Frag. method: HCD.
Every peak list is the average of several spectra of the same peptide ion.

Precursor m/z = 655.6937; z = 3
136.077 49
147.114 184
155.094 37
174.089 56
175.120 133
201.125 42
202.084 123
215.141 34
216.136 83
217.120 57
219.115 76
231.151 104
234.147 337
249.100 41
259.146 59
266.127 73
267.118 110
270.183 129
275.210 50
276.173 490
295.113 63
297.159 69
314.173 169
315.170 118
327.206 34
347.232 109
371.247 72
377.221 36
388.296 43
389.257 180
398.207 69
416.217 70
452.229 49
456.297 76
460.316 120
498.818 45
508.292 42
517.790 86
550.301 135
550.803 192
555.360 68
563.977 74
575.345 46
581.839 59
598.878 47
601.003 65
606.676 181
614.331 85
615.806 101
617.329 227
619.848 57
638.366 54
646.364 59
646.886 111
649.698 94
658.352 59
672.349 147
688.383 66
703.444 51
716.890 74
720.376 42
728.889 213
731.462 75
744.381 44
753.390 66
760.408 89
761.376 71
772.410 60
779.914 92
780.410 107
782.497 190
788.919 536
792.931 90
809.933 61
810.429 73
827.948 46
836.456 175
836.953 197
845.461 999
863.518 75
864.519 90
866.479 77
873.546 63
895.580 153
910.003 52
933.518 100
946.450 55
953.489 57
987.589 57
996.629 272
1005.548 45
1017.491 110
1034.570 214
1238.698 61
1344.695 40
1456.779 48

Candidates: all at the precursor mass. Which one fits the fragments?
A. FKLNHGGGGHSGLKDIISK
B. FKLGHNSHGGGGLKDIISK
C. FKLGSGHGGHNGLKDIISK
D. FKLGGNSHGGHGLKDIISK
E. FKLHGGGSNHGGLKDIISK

Option C. Totals of matched b and y ions: 15 for A, 17 for B, 20 for C, 17 for D and 16 for E.

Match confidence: 99%
Assignments: y_1+ (147.114), y_2+ (234.147), y_3+ (347.232), y_4+ (460.316), y_5+ (575.345), y_6+ (703.444), y_8+ (873.546), y_9+ (987.589), y_12+ (1238.698), y_12++ (619.848), y_13++ (688.383), y_14++ (716.890), y_15++ (760.408), y_16++ (788.919), y_17++ (845.461), y_17+++ (563.977), y_18+++ (606.676), b_2+ (276.173), b_3+ (389.257), b_15++ (753.390), b_16++ (809.933), b_17++ (866.479), y_2-H2O+ (216.136), y_2-NH3+ (217.120), y_16-H2O++ (779.914), y_16-NH3++ (780.410), y_17-H2O++ (836.456), y_17-NH3++ (836.953), b_2-NH3+ (259.146), b_3-H2O+ (371.247), b_15-H2O++ (744.381), parent-H2O+++ (649.698), internal IS (201.125), internal GSG (202.084), internal LGSG (315.170), b_16++ isotope (810.429)